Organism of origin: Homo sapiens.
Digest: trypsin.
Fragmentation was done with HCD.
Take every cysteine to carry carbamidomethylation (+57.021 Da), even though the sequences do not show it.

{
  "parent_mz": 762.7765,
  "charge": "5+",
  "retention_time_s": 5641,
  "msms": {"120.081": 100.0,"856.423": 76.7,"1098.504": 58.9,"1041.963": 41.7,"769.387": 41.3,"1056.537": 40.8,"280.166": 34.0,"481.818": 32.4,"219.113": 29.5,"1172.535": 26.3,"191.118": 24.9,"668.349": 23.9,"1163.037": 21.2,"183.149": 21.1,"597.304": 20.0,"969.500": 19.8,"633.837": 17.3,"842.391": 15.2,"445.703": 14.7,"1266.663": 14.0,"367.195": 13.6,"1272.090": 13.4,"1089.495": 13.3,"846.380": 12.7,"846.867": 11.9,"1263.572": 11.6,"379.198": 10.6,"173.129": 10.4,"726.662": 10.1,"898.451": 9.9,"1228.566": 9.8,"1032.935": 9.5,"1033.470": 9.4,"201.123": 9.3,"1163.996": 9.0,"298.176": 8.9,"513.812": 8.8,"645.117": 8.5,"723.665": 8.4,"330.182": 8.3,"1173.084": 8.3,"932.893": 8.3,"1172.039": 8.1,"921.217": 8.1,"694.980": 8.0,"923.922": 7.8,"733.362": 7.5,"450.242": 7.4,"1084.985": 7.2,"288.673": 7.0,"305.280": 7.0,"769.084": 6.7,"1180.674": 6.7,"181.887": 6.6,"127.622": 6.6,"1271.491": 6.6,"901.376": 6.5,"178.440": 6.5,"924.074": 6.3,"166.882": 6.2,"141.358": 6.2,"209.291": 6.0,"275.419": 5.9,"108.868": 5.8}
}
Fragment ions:
- y3, 379.198
- y4, 450.242
- y5, 597.304
- y6, 668.349
- y7, 769.387
- y8, 856.423
- y9, 969.500
- y10, 1056.537
- y12, 1266.663
- y12^2, 633.837
- b2, 219.113
- b18^2, 1041.963
- b18^3, 694.980
- b19^2, 1098.504
- b20^2, 1172.039
- b21^2, 1228.566
- b22^2, 1272.090
- b18-H2O^2, 1032.935
- b19-H2O^2, 1089.495
- b20-H2O^2, 1163.037
- b22-NH3^2, 1263.572
- a2, 191.118
- internal LS-CO, 173.129
- internal LS, 201.123
- internal LSP-H2O, 280.166
- internal LSP, 298.176
- immonium F, 120.081
- b20^2 iso1, 1172.535
Call: FATTFYQHLADSKNDNDNIFLSPLSISTAFAMTK picked at isotope +1
Reliability: high, 90%
Alternative assignments: n/a
Formula: C172H258N42O54S
Calculated monoisotopic mass: 3807.8454 Da
Explained intensity: 68%
Taxon: Homo sapiens